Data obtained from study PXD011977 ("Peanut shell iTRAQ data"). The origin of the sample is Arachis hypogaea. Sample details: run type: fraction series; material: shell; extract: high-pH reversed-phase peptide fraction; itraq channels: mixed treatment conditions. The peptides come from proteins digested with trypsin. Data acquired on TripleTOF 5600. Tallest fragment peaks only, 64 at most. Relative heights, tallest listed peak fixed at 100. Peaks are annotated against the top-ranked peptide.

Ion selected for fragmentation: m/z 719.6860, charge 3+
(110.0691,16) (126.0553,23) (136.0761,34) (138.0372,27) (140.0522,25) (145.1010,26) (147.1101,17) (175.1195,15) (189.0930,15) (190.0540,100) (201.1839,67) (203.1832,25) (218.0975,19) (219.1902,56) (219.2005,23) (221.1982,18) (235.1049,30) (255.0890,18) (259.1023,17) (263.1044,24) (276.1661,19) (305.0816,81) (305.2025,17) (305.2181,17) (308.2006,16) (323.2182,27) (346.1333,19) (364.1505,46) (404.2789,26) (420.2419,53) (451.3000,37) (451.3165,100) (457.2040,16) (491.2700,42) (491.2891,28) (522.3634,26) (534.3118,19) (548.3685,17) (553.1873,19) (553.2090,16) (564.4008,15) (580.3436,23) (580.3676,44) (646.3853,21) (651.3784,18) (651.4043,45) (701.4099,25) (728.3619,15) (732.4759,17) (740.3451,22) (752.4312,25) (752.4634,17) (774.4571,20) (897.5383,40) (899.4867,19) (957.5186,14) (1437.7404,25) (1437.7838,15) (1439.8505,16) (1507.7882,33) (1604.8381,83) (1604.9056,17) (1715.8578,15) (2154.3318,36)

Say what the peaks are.
mz,ion
451.3165,y1 +K[iTRAQ8plex]
580.3676,y2 +E
651.4043,y3 +A
752.4312,y4 +T
1507.7882,y11
1604.8381,y12 +P
190.0540,b1 +[Acetyl]-M[Oxidation]
305.0816,b2 +D
553.1873,b4 +FT
364.1505,internal DFT

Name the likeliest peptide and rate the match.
{"[Acetyl]-M[Oxidation]DFTPPPIEDGFTAEK[iTRAQ8plex]": "near certain"}

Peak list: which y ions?
y1, y2, y3, y4, y11 and y12.

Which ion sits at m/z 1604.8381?
That's y12 at m/z 1604.8381, in other words the last 12 residues (PPPIEDGFTAEK), charge 1+.

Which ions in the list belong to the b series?
b1, b2 and b4.